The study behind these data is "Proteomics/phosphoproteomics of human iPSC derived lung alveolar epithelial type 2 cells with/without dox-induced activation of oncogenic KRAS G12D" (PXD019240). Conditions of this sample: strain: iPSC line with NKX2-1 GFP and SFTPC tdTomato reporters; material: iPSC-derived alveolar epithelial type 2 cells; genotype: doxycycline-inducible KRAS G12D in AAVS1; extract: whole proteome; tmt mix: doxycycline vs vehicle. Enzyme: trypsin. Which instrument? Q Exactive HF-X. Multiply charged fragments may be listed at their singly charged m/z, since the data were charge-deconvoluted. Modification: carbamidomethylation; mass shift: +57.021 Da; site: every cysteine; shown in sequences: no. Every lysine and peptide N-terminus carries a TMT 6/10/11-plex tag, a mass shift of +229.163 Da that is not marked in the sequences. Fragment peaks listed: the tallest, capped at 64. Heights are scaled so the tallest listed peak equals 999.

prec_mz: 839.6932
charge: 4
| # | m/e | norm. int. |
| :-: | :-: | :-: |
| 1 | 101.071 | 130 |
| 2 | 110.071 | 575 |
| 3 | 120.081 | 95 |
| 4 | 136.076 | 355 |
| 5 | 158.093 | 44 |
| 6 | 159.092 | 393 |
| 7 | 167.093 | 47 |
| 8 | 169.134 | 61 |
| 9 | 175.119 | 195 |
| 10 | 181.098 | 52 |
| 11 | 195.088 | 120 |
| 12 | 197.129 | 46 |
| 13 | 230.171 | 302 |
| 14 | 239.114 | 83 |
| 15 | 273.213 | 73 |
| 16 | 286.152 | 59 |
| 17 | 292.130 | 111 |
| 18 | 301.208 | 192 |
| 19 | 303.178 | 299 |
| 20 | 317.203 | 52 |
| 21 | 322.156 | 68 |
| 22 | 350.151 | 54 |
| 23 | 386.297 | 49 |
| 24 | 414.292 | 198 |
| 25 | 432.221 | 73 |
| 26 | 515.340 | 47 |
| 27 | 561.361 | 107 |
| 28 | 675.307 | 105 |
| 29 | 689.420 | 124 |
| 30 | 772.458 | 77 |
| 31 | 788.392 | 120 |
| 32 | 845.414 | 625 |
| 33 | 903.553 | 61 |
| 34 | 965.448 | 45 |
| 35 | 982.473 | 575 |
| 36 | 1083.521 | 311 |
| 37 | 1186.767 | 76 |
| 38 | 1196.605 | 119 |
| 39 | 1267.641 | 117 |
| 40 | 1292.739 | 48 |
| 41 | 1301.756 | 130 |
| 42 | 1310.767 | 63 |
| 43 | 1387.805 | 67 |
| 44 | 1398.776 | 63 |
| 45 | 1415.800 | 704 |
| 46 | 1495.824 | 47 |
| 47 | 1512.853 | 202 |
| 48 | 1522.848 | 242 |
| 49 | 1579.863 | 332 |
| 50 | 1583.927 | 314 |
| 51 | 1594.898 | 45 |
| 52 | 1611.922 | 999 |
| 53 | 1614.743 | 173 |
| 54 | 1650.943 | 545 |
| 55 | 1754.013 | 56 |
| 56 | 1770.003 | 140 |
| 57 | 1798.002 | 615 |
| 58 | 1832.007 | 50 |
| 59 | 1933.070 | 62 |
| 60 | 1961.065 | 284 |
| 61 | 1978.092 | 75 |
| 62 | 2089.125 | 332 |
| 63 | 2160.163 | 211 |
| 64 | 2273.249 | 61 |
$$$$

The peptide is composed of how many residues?
Residues: 26.

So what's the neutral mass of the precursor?
The expression (m/z − 1.00728) × 4 evaluates to 3354.744 Da.

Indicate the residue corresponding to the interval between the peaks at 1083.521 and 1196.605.
The interval measures 113.084 and matches leucine or isoleucine (L/I), residue mass 113.084.

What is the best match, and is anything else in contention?
AIFQTIQNRNPVWYQALTHGLNEEQR 99%

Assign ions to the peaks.
1611.92 is b12, 1415.80 is b10, 845.41 is y7, 1798.00 is b13, 110.07 is imm. H, 982.47 is y8, 159.09 is imm. W, 136.08 is imm. Y, 2089.13 is b15, 1583.93 is a12, 1083.52 is y9, 230.17 is whole tag, 303.18 is y2, 1961.07 is b14, 2160.16 is b16, 1512.85 is b11, 414.29 is b2, 175.12 is y1, 301.21 is b1, 1770.00 is a13, 1301.76 is b9, 101.07 is imm. Q, 689.42 is b4, 195.09 is int. HG, 788.39 is y6, 1196.61 is y10, 1267.64 is y11, 292.13 is int. YQ, 561.36 is b3, 675.31 is y5, 120.08 is imm. F, 239.11 is int. TH, 772.46 is b5-H2O, 432.22 is y3, 273.21 is a1, 322.16 is int. WY-CO, 1387.81 is a10, 1398.78 is b10-NH3, 1933.07 is a14, 169.13 is int. PV-CO, 903.55 is b6, 2273.25 is b17, 286.15 is y2-NH3, 350.15 is int. WY, 386.30 is a2, 167.09 is int. HG-CO, 1495.82 is b11-NH3, 197.13 is int. PV, 965.45 is y8-NH3, 1594.90 is b12-NH3, 158.09 is y1-NH3